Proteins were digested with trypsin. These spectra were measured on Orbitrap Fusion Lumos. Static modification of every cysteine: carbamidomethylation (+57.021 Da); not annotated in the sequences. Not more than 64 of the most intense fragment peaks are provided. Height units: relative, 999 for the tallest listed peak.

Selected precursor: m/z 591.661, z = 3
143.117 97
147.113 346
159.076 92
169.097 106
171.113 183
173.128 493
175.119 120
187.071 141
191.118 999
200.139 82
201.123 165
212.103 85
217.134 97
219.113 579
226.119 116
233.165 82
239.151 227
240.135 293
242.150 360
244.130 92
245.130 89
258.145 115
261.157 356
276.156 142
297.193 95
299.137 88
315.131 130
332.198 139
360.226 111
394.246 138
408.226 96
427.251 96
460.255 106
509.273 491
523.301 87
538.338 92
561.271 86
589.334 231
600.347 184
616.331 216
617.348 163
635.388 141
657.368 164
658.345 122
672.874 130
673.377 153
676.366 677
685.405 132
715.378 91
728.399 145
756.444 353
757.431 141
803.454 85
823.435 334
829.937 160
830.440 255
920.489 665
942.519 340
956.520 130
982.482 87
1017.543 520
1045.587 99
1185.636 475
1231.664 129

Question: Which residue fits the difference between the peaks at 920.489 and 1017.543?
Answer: A residue mass of 97.053, that of proline (P), matches the observed gap of 97.054.

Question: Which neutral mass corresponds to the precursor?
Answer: It comes to 1771.961 Da, via (m/z − 1.00728) × 3.

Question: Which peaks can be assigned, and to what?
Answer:
ion	m/z
y1	147.113
y2	261.157
y3	360.226
y6	589.334
y7	676.366
y8	823.435
y9	920.489
y10	1017.543
y10++	509.273
y12	1185.636
y13++	657.368
b2	219.113
b3	332.198
b4	460.255
b6	685.405
b7	756.444
b8++	427.251
y2-NH3	244.130
y5-NH3++	258.145
a2	191.118
AV-CO internal	143.117
GT internal	159.076
PA internal	169.097
AV internal	171.113
PF-CO internal	217.134
IQ internal	242.150
PF internal	245.130
KPA internal	297.193
KPAP internal	394.246
PFSGTA internal	561.271

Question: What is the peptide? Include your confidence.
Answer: AFIQKPAPPFSGTAVNK
Confidence: 99%

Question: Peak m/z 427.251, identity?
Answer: m/z 427.251 is labelled b8++, which refers to the first 8 residues (AFIQKPAP), charge 2+.

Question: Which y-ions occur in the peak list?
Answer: y1, y2, y3, y6, y7, y8, y9, y10, y12 and y13.